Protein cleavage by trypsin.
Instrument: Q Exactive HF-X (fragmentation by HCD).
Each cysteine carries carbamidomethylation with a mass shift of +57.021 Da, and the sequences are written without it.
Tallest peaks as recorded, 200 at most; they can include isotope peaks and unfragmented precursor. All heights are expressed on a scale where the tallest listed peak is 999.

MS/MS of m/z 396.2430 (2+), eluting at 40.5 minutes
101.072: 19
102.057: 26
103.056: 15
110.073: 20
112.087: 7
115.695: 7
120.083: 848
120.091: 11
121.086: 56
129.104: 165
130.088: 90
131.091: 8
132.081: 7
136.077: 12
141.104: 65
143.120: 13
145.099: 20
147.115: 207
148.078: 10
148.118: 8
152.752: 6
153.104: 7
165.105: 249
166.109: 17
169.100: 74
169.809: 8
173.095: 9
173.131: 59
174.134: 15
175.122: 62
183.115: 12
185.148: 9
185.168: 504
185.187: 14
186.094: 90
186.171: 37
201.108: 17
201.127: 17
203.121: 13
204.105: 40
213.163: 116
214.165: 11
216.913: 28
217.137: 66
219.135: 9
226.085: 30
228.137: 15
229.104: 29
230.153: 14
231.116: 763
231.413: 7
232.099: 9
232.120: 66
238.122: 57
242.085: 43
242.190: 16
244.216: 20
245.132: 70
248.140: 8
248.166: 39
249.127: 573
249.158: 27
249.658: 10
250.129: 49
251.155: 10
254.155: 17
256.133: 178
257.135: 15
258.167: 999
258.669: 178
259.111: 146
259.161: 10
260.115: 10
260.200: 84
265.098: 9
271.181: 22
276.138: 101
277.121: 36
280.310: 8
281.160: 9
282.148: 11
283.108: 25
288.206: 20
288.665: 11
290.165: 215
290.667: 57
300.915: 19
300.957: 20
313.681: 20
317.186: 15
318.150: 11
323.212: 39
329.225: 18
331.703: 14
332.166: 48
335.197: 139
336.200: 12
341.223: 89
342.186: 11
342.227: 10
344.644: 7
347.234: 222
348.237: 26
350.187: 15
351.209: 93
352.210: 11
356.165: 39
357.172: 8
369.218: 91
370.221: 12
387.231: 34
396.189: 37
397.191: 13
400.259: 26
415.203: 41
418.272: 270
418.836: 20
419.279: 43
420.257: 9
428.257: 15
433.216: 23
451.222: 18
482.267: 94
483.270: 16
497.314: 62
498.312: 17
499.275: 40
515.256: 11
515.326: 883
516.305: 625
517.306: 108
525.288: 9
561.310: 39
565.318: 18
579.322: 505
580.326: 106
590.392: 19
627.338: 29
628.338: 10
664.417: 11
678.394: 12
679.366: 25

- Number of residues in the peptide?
  7 amino acid residues.

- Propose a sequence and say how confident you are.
  IVPFSTK
Posterior probability: 95%

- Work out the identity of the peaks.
  120.08 [Imm-F], 121.09 [Imm-F isotope], 129.10 [y1-H2O], 130.09 [y1-NH3], 131.09 [y1-NH3 isotope], 147.12 [y1], 148.12 [y1 isotope], 185.17 [a2], 186.17 [a2 isotope], 213.16 [b2], 214.17 [b2 isotope], 230.15 [y2-H2O], 248.17 [y2], 281.16 [y5-H2O^2+], 290.17 [y5^2+], 290.67 [y5^2+ isotope], 317.19 [y3-H2O], 332.17 [int(PFS)], 335.20 [y3], 336.20 [y3 isotope], 433.22 [int(PFST)], 482.27 [y4], 483.27 [y4 isotope], 561.31 [y5-H2O], 579.32 [y5], 580.33 [y5 isotope], 678.39 [y6]

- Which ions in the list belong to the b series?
  b2.

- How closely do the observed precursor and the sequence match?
  With a calculated m/z of 396.2367, the error comes to +15.8 ppm.

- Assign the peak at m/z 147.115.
  m/z 147.115 is labelled y1, which refers to the last residue (K), charge 1+.

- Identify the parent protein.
  UDP-N-acetylmuramoylalanine--D-glutamate ligase (murD, A0A1D2LHU6, Brochothrix thermosphacta), residues 240 to 246.